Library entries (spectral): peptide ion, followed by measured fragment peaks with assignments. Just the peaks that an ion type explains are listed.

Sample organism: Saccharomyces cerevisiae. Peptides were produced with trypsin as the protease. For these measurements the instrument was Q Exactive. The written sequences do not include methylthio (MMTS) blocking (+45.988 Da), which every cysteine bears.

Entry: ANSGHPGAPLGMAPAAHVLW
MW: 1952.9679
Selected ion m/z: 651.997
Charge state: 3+
No.,mz,Intensity,Annotation
1,159.091,9,Imm-W
2,205.097,41,y1
3,280.141,7,int. AAH
4,308.170,9,int. AHV
5,318.179,7,y2
6,377.192,59,int. PAAH
7,395.187,7,b9^2
8,397.221,19,y7^2
9,467.199,23,b5
10,476.260,100,int. PAAHV
11,480.236,10,b11^2
12,554.307,11,y4
13,589.344,60,int. PAAHVL
14,621.269,7,b7
15,692.309,55,b8
16,793.431,69,y7
17,959.468,79,b11
18,1052.541,18,y10
19,1090.508,19,b12
20,1161.550,20,b13
END
Chance of being right: 99%

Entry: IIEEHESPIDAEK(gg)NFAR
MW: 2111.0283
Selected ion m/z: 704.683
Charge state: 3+
No.,mz,Intensity,Annotation
1,175.119,39,y1
2,199.180,100,a2
3,227.176,30,b2
4,246.157,27,y2
5,393.225,20,y3
6,396.153,22,int. EEH
7,507.267,68,y4
8,622.319,11,b5
9,749.402,65,y5
10,814.398,12,y13^2
11,820.385,25,b7-H2O
12,838.394,76,b7
13,878.449,40,y6
14,935.448,18,b8
15,949.488,43,y7
16,1048.524,12,b9
17,1064.512,95,y8
18,1163.568,23,b10
19,1274.656,22,y10
20,1361.683,19,y11
END
Chance of being right: 90%

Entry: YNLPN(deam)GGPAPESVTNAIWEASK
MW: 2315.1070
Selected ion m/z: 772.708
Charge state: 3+
No.,mz,Intensity,Annotation
1,159.091,18,Imm-W
2,183.149,16,int. LP-CO
3,199.107,20,int. PE-CO
4,201.122,6,int. VT
5,211.144,7,int. LP
6,216.097,7,int. TN
7,227.102,28,int. PE
8,234.144,17,y2
9,261.087,7,b2-NH3
10,278.112,100,b2
11,296.123,24,int. PES-H2O
12,298.139,6,int. APE
13,305.182,30,y3
14,314.133,8,int. PES
15,391.196,23,b3
16,434.222,21,y4
17,495.215,38,int. PN(deam)GGPA
18,620.302,48,y5
19,717.320,16,b7
20,733.379,34,y6
21,804.420,18,y7
22,885.409,30,b9
23,918.468,39,y8
24,963.467,17,y19^2
25,1019.507,45,y9
26,1205.618,19,y11
27,1431.709,13,y13
END
Chance of being right: 90%

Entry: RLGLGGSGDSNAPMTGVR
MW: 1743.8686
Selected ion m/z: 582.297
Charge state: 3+
No.,mz,Intensity,Annotation
1,175.118,10,y1
2,202.083,4,int. SN
3,273.118,5,int. SNA
4,330.678,12,y6^2
5,331.207,3,y3
6,432.255,13,y4
7,440.298,5,b4
8,497.317,5,b5
9,543.270,4,b12^2
10,563.294,18,y5
11,641.371,5,b7
12,660.347,100,y6
13,698.392,9,b8
14,731.386,11,y7
15,813.422,22,b9
16,845.425,4,y8
17,882.435,5,b10-H2O
18,900.443,4,b10
19,1014.493,11,b11
20,1057.530,11,a12
21,1085.534,4,b12
END
Chance of being right: 99%

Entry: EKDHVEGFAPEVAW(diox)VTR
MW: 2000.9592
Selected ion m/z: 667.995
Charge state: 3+
No.,mz,Intensity,Annotation
1,175.119,48,y1
2,326.171,27,int. PEV
3,355.160,78,b3-H2O
4,373.170,28,b3
5,375.233,45,y3
6,593.303,47,y4
7,664.340,87,y5
8,763.409,93,y6
9,892.458,53,y7
10,942.422,31,b8
11,989.500,100,y8
12,995.454,29,b9-H2O
13,1013.471,66,b9
END
Chance of being right: 90%